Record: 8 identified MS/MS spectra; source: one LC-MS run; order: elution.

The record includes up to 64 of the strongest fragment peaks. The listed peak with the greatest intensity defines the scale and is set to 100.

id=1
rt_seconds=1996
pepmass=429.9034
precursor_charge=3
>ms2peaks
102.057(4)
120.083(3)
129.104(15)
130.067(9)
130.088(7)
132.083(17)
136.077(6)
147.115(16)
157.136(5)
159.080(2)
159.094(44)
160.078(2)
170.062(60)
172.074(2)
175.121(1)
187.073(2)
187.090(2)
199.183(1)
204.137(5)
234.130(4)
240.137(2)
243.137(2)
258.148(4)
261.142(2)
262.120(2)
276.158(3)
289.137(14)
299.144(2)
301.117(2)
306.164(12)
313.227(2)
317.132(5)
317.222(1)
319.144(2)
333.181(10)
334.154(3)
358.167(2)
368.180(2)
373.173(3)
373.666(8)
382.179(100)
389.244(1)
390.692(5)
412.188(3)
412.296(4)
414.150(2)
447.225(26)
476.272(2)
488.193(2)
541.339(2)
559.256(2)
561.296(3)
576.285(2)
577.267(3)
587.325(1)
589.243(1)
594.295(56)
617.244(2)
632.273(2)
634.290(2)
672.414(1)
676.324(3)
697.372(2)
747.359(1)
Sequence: KALVEADGDLEK
Confidence: highly likely, 90%
Other possibilities: none close
Modified residues: none | Calculated monoisotopic mass: 1286.6718 Da | Observed mass: 1286.688 Da | Order not fixed by the main ion series: K1-L3, G8-D9
Fragment ions:
mz,ion
102.057,imm E
129.104,y1-H2O
130.067,y2-NH3(2+)
130.088,y1-NH3
147.115,y1
258.148,y2-H2O
276.158,y2
313.227,b3
389.244,y3
412.296,b4
541.339,b5
561.296,y5
676.324,y6
747.359,y7

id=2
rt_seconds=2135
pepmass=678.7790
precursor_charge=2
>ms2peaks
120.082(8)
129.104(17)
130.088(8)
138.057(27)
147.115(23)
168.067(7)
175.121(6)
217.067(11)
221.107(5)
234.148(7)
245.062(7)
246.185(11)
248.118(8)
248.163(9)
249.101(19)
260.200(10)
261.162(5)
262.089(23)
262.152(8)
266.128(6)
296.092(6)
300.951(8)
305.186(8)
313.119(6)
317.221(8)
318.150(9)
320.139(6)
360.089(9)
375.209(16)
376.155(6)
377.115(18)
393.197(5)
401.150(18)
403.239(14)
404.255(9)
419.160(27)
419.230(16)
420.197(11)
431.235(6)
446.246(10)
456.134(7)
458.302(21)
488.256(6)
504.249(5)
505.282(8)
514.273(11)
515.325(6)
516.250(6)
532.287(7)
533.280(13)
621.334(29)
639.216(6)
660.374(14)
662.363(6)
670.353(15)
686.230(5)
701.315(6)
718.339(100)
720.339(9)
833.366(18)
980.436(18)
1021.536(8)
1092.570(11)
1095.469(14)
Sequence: M(ox)NDFDPNNMSR
Confidence: almost certain, 99%
Other possibilities: none close
Modified residues: oxidation on M1 | Calculated monoisotopic mass: 1355.5234 Da | Observed mass: 1355.543 Da | Order not fixed by the main ion series: M1-N2, P6-N8
Fragment ions:
mz,ion
120.082,imm F
175.121,y1
245.062,b2-NH3
262.089,b2
262.152,y2
313.119,b3-CH4SO
360.089,b3-NH3
377.115,b3
393.197,y3
639.216,b5
701.315,y6-NH3
718.339,y6
833.366,y7
980.436,y8
1095.469,y9

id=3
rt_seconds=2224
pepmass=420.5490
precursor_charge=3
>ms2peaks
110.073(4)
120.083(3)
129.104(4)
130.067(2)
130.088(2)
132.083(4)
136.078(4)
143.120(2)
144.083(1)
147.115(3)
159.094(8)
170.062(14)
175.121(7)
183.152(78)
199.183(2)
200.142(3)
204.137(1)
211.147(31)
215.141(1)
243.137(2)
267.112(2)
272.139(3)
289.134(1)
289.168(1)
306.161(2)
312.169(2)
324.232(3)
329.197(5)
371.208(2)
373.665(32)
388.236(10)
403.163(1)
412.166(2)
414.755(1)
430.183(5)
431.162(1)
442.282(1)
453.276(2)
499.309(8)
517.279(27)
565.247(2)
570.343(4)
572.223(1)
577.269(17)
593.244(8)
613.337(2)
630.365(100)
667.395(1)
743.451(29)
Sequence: HEYYPAGLGPR
Confidence: highly likely, 90%
Other possibilities: none close
Modified residues: none | Calculated monoisotopic mass: 1258.6095 Da | Source protein: Ribosomal RNA small subunit methyltransferase E (C122C_1222, A0A9Q3SWY0) | Protein positions: 214-224 | Observed mass: 1258.625 Da | Order not fixed by the main ion series: H1-E2, G9-P10
Fragment ions:
mz,ion
110.073,imm H
136.078,imm Y
175.121,y1
267.112,b2
312.169,y3-NH3
329.197,y3
412.166,b3-H2O
442.282,y4
499.309,y5
565.247,a4
570.343,y6
593.244,b4
667.395,y7

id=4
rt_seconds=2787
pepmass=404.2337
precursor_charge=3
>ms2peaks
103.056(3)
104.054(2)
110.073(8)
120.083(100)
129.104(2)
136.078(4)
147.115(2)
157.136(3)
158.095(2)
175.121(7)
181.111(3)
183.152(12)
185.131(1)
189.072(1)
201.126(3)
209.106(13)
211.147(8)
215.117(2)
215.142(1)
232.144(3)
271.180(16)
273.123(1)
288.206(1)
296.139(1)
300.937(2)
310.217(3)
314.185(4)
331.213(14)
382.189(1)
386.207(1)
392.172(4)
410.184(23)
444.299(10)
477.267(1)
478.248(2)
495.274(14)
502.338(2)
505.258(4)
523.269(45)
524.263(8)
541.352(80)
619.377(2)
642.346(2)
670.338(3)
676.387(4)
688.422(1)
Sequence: HASNLFPIVGR
Confidence: almost certain, 99%
Other possibilities: none close
Modified residues: none | Calculated monoisotopic mass: 1209.6618 Da | Observed mass: 1209.679 Da | Order not fixed by the main ion series: H1-A2
Fragment ions:
mz,ion
110.073,imm H
120.083,imm F
158.095,y1-NH3
175.121,y1
181.111,a2
183.152,internal PI-CO
209.106,b2
211.147,internal PI
215.117,y2-NH3
232.144,y2
271.180,y5(2+)
273.123,internal ASN
296.139,b3
310.217,internal PIV
314.185,y3-NH3
331.213,y3
382.189,a4
386.207,internal ASNL
392.172,b4-H2O
410.184,b4
444.299,y4
495.274,a5
505.258,b5-H2O
523.269,b5
541.352,y5
642.346,a6
670.338,b6
688.422,y6

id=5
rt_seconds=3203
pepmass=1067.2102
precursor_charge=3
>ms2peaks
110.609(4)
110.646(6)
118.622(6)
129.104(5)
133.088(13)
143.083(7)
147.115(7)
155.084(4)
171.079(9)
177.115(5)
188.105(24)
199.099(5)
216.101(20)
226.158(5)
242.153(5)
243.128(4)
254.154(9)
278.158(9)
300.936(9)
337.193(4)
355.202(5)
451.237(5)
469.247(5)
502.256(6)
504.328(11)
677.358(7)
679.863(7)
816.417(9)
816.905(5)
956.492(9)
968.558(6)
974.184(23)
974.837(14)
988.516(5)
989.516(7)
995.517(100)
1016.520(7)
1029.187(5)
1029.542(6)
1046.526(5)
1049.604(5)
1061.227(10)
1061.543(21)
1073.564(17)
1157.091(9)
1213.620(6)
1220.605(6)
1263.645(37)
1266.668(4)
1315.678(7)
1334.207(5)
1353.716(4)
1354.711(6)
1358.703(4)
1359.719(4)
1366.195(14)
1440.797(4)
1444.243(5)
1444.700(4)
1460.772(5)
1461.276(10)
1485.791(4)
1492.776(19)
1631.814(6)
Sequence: NTPGVTGFLGSHGAGSKPNSLM(ox)PEEVDLLMK
Confidence: highly likely, 90%
Other possibilities: none close
Modified residues: oxidation on M22 | Calculated monoisotopic mass: 3198.5689 Da | Observed mass: 3198.609 Da | Order not fixed by the main ion series: N1-T2, G4-V5, T6-F8, L9-H12, G13-K17, P18-L21, P23-D27
Fragment ions:
mz,ion
129.104,y1-H2O
147.115,y1
188.105,a2
216.101,b2
254.154,internal PGV
278.158,y2
355.202,internal TPGV
451.237,b5-H2O
469.247,b5
504.328,y4
816.417,y14(2+)
995.517,y29(3+)
1016.520,y19(2+)
1061.543,p-NH3(3+)
1073.564,y9
1213.620,y23(2+)
1220.605,y10
1315.678,y11-H2O
1366.195,y26(2+)
1444.243,y28(2+)
1460.772,y29-CH4SO(2+)
1461.276,y29-CH4SO(2+)+i
1492.776,y29(2+)
1631.814,y14

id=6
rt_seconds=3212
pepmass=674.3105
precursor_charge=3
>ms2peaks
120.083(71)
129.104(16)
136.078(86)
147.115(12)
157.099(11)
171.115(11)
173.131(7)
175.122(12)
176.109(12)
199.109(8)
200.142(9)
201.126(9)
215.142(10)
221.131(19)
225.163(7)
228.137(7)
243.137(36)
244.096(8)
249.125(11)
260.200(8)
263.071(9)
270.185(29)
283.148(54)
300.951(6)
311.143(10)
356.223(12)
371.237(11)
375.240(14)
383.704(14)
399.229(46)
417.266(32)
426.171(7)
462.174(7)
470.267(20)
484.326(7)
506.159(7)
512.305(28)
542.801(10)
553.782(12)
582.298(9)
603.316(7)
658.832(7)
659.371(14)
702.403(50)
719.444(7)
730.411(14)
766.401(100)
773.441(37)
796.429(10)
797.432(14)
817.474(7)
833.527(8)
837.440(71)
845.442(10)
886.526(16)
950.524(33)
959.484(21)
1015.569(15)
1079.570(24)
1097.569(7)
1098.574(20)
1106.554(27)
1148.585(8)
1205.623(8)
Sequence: YFDM(ox)DQVFNDAFHTVR
Confidence: almost certain, 99%
Other possibilities: none close
Modified residues: oxidation on M4 | Calculated monoisotopic mass: 2019.8785 Da | Observed mass: 2019.910 Da | Order not fixed by the main ion series: Y1-F2, M4-Q6, T14-V15
Fragment ions:
mz,ion
120.083,imm F
136.078,imm Y
175.122,y1
283.148,a2
311.143,b2
375.240,y3
426.171,b3
506.159,internal DM(ox)DQ
512.305,y4
553.782,y9(2+)
603.316,y10(2+)
658.832,y11-NH3(2+)
659.371,y5
730.411,y6
845.442,y7
959.484,y8
1106.554,y9
1205.623,y10

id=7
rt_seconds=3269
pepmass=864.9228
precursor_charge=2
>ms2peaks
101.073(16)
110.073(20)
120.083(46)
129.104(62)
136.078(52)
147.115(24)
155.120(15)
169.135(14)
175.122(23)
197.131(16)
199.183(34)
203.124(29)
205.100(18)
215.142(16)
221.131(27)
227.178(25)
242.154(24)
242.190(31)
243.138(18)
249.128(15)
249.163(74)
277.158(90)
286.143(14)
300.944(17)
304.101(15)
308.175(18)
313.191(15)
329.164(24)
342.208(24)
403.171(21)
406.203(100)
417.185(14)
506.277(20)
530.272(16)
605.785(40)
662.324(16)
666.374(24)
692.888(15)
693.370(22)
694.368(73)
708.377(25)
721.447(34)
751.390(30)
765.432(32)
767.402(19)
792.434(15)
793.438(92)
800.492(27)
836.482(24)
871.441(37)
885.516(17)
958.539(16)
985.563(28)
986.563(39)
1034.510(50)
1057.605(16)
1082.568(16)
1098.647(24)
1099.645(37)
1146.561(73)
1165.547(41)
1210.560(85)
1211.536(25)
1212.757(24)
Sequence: YLELPDEVLM(ox)TSM(ox)R
Confidence: highly likely, 90%
Other possibilities: none close
Modified residues: oxidation on M10 and oxidation on M13 | Calculated monoisotopic mass: 1727.8110 Da | Observed mass: 1727.831 Da | Order not fixed by the main ion series: Y1-L2, P5-M13
Fragment ions:
mz,ion
136.078,imm Y
175.122,y1
249.163,a2
277.158,b2
342.208,internal EVL
406.203,b3
605.785,y10(2+)
662.324,y11(2+)
1146.561,y10-CH4SO
1210.560,y10

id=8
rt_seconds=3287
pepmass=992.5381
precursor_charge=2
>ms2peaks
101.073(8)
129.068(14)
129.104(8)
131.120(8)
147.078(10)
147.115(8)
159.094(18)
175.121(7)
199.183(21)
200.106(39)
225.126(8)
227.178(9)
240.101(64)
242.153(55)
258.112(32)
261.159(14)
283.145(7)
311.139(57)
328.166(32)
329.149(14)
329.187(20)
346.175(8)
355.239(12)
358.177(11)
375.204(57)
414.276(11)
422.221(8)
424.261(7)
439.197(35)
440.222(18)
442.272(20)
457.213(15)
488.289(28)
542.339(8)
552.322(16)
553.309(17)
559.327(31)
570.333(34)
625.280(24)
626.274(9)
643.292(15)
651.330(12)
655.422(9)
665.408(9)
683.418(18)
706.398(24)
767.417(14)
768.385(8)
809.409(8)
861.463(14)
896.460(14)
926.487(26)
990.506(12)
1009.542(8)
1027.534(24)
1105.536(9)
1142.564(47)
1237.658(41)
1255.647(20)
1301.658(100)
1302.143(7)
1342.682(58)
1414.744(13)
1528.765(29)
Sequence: IQIGSALPVDEPLTM(ox)EVR
Confidence: highly likely, 85%
Other possibilities: none close
Modified residues: oxidation on M15 | Calculated monoisotopic mass: 1983.0347 Da | Source protein: Cell shape-determining protein MreB (mreB, A0AB35G1H5) | Protein positions: 207-224 | Observed mass: 1983.062 Da | Order not fixed by the main ion series: I1-Q2, G4-A6, P8-V9, P12-V17
Fragment ions:
mz,ion
101.073,imm Q
175.121,y1
225.126,b2-NH3
242.153,b2
329.187,internal IGSA
355.239,b3
542.339,a6
552.322,b6-H2O
553.309,b6-NH3
570.333,b6
651.330,y11(2+)
655.422,a7
665.408,b7-H2O
683.418,b7
861.463,y7
990.506,y8
1105.536,y9
1237.658,y11-CH4SO
1301.658,y11
1414.744,y12
Likely interfering peptide: EQAQWSIDTGYFAINNK, charge 2, m/z 992.99; its peaks: y1 147.115, b2 258.112, y2 261.159, b3 329.149, y3 375.204, b4 457.213, y4 488.289, y5 559.327, b5 643.292, y6 706.398, y8 926.487, y9 1027.534, y10 1142.564, y11 1255.647, y12 1342.682, y13 1528.765

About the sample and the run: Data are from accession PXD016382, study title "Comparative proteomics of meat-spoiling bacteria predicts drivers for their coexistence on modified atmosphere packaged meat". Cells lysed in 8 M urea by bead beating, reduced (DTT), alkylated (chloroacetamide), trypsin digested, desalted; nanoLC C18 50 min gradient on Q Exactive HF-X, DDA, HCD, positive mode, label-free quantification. Recorded for this sample: material: bacterial cells; medium: meat simulation medium; time: exponential growth phase. For digestion, trypsin was used. Spectra were recorded on Q Exactive HF-X using HCD fragmentation.